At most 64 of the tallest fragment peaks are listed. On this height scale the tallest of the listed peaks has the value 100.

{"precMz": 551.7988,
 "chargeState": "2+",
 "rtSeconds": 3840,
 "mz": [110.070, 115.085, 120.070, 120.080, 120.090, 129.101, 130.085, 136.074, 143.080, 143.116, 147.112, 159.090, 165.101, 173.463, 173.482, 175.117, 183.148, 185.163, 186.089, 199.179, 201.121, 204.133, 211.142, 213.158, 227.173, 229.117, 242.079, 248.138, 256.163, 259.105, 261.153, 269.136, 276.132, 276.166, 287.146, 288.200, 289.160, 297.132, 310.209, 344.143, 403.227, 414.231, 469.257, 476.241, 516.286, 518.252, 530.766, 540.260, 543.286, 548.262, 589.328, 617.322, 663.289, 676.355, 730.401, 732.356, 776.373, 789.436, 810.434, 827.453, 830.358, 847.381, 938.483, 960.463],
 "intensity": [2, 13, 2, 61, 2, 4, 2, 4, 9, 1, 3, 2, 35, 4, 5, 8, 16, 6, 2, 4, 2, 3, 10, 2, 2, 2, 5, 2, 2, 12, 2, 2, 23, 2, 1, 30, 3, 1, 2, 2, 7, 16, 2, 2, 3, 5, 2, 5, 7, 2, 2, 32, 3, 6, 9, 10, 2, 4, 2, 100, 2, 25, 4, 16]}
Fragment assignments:
175.117	y1
288.200	y2
403.227	y3
518.252	y4
617.322	y5
730.401	y6
827.453	y7
414.231	y7++
276.132	b2
810.434	y7-NH3
938.483	y8-NH3
469.257	y8-H2O++
259.105	b2-NH3
248.138	a2
543.286	precursor-NH3++
183.148	int(PI-CO)
185.163	int(IV-CO)
201.121	int(DL-CO)
211.142	int(PI)
213.158	int(IV)
229.117	int(DL)
310.209	int(PIV)
344.143	int(DDL)
540.260	int(PIVDD)
120.080	immonium F
Putative IDs:
1. FQPIVDDLR | very high
Modifications: none
Formula: C50H79N13O15
Explained intensity: 65%
Bonds covered: 7 of 8
From protein: Type I cytoskeletal 18 (ROHU_030168, A0A498L7I0)
Protein positions: 136-144
Measured neutral mass: 1101.583 Da
Residues the ladder does not order: F1-Q2

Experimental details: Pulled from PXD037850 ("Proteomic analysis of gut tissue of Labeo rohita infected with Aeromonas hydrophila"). Material from Labeo rohita was analysed. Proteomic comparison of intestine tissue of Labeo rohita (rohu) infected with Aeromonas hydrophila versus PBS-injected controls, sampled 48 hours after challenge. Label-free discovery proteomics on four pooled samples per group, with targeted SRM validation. Sample details: material: intestine tissue; treatment: vehicle (PBS injection); time: 48 hours post infection. Cleavage enzyme: trypsin. Instrument: Orbitrap Fusion; fragmentation: HCD.